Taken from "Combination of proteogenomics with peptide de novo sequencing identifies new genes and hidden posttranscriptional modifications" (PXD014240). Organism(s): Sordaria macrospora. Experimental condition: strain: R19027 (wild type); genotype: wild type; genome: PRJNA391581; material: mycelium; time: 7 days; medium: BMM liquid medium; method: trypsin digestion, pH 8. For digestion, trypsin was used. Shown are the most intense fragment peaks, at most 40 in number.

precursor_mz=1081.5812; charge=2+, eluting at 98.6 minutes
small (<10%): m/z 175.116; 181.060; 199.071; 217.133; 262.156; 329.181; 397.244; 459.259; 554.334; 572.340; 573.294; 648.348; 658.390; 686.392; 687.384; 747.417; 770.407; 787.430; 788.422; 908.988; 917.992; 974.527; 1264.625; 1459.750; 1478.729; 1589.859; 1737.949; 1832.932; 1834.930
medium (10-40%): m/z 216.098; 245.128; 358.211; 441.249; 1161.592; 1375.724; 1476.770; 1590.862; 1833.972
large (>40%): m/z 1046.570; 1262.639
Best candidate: SQLPFLTITDPTTVTQMIR
How sure: 0.99
Elemental formula: C96H160N24O30S | Monoisotopic mass: 2161.1453 Da | Precursor mass error: +1.2 ppm | Explained intensity: 84% | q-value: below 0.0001 | Protein match: Glycoside hydrolase family 92 protein (SMACR_00804, A0A8S8ZV75)
Fragment assignments: 648.35 y(5) | 747.42 y(6) | 1046.57 y(9) | 1161.59 y(10) | 1262.64 y(11) | 1375.72 y(12) | 1476.77 y(13) | 1589.86 y(14) | 1833.97 y(16) | 216.10 b(2) | 329.18 b(3) | 686.39 b(6) | 787.43 b(7) | 1459.75 y(13)-17 | 199.07 b(2)-17 | 770.41 b(7)-17 | 658.39 a(6) | 217.13 PF-28 internal | 245.13 PF internal | 358.21 LPF internal | 459.26 PFLT internal | 572.34 PFLTI internal | 1590.86 y(14) iso1